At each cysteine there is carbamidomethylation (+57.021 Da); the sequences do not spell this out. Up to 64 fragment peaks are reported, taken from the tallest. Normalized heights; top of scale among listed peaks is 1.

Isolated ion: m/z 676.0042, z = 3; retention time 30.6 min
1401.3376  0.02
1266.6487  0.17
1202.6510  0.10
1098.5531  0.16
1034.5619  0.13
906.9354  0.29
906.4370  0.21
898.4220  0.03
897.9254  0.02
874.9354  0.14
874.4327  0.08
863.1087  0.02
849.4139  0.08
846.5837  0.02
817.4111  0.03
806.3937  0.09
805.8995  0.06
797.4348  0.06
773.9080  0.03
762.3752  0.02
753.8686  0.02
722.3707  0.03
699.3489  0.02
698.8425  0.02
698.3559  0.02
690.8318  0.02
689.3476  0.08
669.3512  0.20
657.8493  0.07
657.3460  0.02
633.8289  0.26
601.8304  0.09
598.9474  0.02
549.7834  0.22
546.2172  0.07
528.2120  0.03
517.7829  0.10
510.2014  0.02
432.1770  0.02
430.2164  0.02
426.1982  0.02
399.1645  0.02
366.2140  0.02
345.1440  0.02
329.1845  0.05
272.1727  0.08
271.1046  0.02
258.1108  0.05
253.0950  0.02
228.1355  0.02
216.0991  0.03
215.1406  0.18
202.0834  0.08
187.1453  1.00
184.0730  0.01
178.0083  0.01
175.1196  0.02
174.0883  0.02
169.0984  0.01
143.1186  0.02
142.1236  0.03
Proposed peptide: TINSSQEPAPGM[Oxidation]KPNWPR
Confidence: secure
Formula: C87H136N26O28S; Explained intensity: 89%; Species: Homo sapiens
Annotation:
1401.3376  0.02 [unknown]
1266.6487  0.17 [y11+]
1202.6510  0.10 [y11-CH4SO+]
1098.5531  0.16 [y9+]
1034.5619  0.13 [y9-CH4SO+]
906.9354  0.29 [y16++ isotope]
906.4370  0.21 [y16++]
898.4220  0.03 [y16-NH3++ isotope]
897.9254  0.02 [y16-NH3++]
874.9354  0.14 [y16-CH4SO++ isotope]
874.4327  0.08 [y16-CH4SO++]
863.1087  0.02 [unknown]
849.4139  0.08 [y15++]
846.5837  0.02 [unknown]
817.4111  0.03 [y15-CH4SO++]
806.3937  0.09 [y14++ isotope]
805.8995  0.06 [y14++]
797.4348  0.06 [y6+]
773.9080  0.03 [unknown]
762.3752  0.02 [y13++]
753.8686  0.02 [y13-NH3++]
722.3707  0.03 [unknown]
699.3489  0.02 [unknown]
698.8425  0.02 [unknown]
698.3559  0.02 [y12++]
690.8318  0.02 [unknown]
689.3476  0.08 [y12-H2O++]
669.3512  0.20 [y5+]
657.8493  0.07 [unknown]
657.3460  0.02 [unknown]
633.8289  0.26 [y11++]
601.8304  0.09 [y11-CH4SO++]
598.9474  0.02 [unknown]
549.7834  0.22 [y9++]
546.2172  0.07 [unknown]
528.2120  0.03 [unknown]
517.7829  0.10 [y9-CH4SO++]
510.2014  0.02 [unknown]
432.1770  0.02 [int SSQE]
430.2164  0.02 [int PGM[Oxidation]K]
426.1982  0.02 [int QEPA]
399.1645  0.02 [unknown]
366.2140  0.02 [unknown]
345.1440  0.02 [int SQE]
329.1845  0.05 [b3+]
272.1727  0.08 [y2+]
271.1046  0.02 [unknown]
258.1108  0.05 [int QE]
253.0950  0.02 [unknown]
228.1355  0.02 [int IN]
216.0991  0.03 [int SQ]
215.1406  0.18 [b2+]
202.0834  0.08 [int NS]
187.1453  1.00 [a2+]
184.0730  0.01 [int NS-H2O]
178.0083  0.01 [unknown]
175.1196  0.02 [y1+]
174.0883  0.02 [int NS-CO]
169.0984  0.01 [int PA]
143.1186  0.02 [unknown]
142.1236  0.03 [unknown]

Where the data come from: The analysed material came from Homo sapiens. The protease used was trypsin. Acquired with HCD fragmentation.